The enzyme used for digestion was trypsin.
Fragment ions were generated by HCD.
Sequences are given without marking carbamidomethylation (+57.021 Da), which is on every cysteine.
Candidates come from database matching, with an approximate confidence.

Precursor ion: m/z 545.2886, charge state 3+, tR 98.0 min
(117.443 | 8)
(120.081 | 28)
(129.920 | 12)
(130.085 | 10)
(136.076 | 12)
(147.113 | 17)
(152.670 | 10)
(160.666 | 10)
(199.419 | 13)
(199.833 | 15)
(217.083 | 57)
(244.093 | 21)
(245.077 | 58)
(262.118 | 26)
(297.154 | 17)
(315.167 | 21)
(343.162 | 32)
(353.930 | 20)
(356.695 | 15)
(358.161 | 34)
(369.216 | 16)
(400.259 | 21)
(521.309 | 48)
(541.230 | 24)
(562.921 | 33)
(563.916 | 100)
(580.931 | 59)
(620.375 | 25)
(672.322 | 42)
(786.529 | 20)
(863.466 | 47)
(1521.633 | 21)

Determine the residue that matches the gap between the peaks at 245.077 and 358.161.
The two peaks differ by 113.084; this matches leucine or isoleucine (L/I), residue mass 113.084.

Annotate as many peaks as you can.
147.11 = y1 +K | 521.31 = y4 +FNL | 620.38 = y5 +V | 863.47 = y7 +NE | 245.08 = b2 +DE | 358.16 = b3 +L | 672.32 = b6 +SNL | 130.09 = y1-NH3 | 541.23 = b5-H2O | 217.08 = a2 | 244.09 = NE internal | 262.12 = FN internal | 297.15 = LSN-H2O internal | 315.17 = LSN internal | 343.16 = VNE internal | 120.08 = Imm-F

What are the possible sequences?
DELSNLVNEVFNLK
Chance of being right: 0.99

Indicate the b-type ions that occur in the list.
b2, b3 and b6.